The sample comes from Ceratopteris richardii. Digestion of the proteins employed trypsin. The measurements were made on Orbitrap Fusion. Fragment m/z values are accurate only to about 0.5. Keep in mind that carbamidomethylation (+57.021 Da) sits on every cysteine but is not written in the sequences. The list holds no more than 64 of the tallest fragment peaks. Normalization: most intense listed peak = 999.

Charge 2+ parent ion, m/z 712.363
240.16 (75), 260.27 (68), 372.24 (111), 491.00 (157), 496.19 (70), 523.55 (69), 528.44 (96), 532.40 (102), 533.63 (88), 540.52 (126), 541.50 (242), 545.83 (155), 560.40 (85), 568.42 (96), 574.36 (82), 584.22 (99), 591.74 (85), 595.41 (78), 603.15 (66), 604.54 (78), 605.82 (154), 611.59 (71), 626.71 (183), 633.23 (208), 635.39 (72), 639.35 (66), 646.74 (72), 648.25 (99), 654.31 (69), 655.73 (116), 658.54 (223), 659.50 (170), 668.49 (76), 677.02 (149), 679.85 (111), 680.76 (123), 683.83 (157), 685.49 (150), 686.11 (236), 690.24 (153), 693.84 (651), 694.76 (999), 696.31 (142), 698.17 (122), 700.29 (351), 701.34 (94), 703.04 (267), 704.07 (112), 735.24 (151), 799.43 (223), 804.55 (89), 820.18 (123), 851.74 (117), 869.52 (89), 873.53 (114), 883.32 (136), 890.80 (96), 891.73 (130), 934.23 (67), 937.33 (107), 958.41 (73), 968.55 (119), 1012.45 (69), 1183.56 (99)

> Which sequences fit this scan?
IQAVEAAHNDDLK
Confidence: 99%

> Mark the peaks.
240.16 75 none
260.27 68 y2+
372.24 111 none
491.00 157 none
496.19 70 none
523.55 69 b5-H2O+
528.44 96 none
532.40 102 none
533.63 88 none
540.52 126 none
541.50 242 b5+
545.83 155 none
560.40 85 none
568.42 96 none
574.36 82 none
584.22 99 none
591.74 85 none
595.41 78 b6-NH3+
603.15 66 none
604.54 78 y5+
605.82 154 none
611.59 71 none
626.71 183 none
633.23 208 none
635.39 72 none
639.35 66 b12++
646.74 72 none
648.25 99 none
654.31 69 none
655.73 116 none
658.54 223 none
659.50 170 none
668.49 76 none
677.02 149 none
679.85 111 none
680.76 123 none
683.83 157 none
685.49 150 none
686.11 236 none
690.24 153 none
693.84 651 none
694.76 999 none
696.31 142 none
698.17 122 none
700.29 351 none
701.34 94 none
703.04 267 none
704.07 112 none
735.24 151 none
799.43 223 none
804.55 89 none
820.18 123 none
851.74 117 none
869.52 89 none
873.53 114 none
883.32 136 y8+
890.80 96 none
891.73 130 none
934.23 67 none
937.33 107 none
958.41 73 none
968.55 119 none
1012.45 69 y9+
1183.56 99 none

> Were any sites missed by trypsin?
The peptide contains none.

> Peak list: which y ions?
y2, y5, y8 and y9.

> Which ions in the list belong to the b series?
b5 and b12.